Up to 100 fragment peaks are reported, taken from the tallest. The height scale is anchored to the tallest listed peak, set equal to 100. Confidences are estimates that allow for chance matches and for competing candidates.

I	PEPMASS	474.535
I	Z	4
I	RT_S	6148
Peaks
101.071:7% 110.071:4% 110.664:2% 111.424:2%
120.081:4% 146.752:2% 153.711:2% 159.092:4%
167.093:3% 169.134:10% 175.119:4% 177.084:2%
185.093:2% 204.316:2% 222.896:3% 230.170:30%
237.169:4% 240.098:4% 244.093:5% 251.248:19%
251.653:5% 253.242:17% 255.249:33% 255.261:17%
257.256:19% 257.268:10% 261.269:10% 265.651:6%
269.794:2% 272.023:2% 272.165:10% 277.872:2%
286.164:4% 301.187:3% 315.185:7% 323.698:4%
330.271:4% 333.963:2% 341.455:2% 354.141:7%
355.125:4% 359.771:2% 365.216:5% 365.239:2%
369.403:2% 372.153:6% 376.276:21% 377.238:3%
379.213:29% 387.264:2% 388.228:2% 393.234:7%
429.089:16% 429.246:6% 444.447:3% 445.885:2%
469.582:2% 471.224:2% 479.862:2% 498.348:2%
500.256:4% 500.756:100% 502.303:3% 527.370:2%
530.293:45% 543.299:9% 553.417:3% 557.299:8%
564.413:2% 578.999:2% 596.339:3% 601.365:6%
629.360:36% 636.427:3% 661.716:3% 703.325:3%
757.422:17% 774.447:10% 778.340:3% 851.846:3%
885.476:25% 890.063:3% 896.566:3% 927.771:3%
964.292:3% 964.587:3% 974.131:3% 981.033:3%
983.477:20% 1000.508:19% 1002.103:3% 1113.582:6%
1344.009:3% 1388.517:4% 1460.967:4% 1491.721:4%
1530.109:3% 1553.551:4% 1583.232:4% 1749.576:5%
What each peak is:
y1	376.276
y2²⁺	237.169
b1	393.234
b2	530.293
b2²⁺	265.651
b3	629.360
b3²⁺	315.185
b4	757.422
b4²⁺	379.213
b5	885.476
b6	1000.508
b6²⁺	500.756
b7	1113.582
b7²⁺	557.299
b6-NH3	983.477
a1	365.239
a2	502.303
a3	601.365
int(QD)	244.093
int(QQD)	372.153
int(VQQD)	471.224
Imm-Q	101.071
Imm-H	110.071
intact tag	230.170
Candidate sequences:
- [TMT6plex]-YHVQQDIPVIPK[TMT6plex] (prob. 0.99)
Formula: C83[13C]8H145N19[15N]2O22
Theoretical neutral mass: 1894.1082 Da
Intensity explained: 52%
Backbone bonds with an ion: 9 of 11
Source protein: alcohol dehydrogenase (NADP(+)) (A0A3Q2DG47)
Order not fixed by the main ion series: P8-I10

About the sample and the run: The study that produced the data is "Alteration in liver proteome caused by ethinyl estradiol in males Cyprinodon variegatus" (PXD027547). Origin (species): Cyprinodon variegatus. The sample: run type: fraction series; material: liver; sex: male; TMT mix: 5 ethinyl estradiol 100 ng/L pools and 5 solvent control (DMSO) pools; time: 7 days exposure. Proteins were subjected to digestion with trypsin. Recorded on LTQ Orbitrap Elite.